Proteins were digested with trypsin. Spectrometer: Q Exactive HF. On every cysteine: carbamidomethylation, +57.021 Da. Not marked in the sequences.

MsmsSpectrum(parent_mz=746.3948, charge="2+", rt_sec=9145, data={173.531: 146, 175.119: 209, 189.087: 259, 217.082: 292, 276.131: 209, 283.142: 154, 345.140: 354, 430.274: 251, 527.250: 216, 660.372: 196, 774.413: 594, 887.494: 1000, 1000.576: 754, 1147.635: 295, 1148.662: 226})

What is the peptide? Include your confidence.
SEQFLLNTEAALR, probability 0.99

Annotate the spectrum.
175.119 = y1, 430.274 = y4, 660.372 = y6, 774.413 = y7, 887.494 = y8, 1000.576 = y9, 1147.635 = y10, 217.082 = b2, 345.140 = b3, 189.087 = a2

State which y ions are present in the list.
y1, y4, y6, y7, y8, y9 and y10.

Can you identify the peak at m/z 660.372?
At m/z 660.372 the ion is y6, which denotes the last 6 residues (TEAALR), charge 1+.

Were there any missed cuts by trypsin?
None were missed.

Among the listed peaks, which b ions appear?
b2 and b3.